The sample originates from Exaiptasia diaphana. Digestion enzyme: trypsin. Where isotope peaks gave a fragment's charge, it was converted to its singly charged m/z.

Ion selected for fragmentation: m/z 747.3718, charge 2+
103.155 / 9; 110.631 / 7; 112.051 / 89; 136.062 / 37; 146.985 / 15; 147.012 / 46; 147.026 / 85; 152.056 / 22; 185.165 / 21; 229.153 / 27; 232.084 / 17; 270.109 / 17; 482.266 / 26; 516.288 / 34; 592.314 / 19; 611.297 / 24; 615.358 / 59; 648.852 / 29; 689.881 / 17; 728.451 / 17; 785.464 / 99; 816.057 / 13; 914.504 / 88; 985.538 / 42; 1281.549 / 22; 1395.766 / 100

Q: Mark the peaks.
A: 516.29 -> y5, 615.36 -> y6 +V, 785.46 -> y8 +GI, 914.50 -> y9 +E, 985.54 -> y10 +A, 592.31 -> y12-H3PO4++, 648.85 -> y13-H3PO4++, 482.27 -> b5-H3PO4, 611.30 -> b6-H3PO4, 185.17 -> a2

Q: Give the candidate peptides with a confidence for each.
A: VLS(+79.97)EAEGIVQAAAR
Confidence: near certain, 99%
Other candidates: none in contention

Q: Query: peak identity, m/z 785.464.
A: At m/z 785.464: y8, corresponding to the last 8 residues (GIVQAAAR), charge 1+.

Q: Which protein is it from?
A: Arf-GAP domain-containing protein (A0A913WTF6), residues 609 to 622.

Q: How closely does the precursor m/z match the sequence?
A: The m/z calculates to 747.3716, so the error is +0.2 ppm.

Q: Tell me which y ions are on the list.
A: y5, y6, y8, y9 and y10.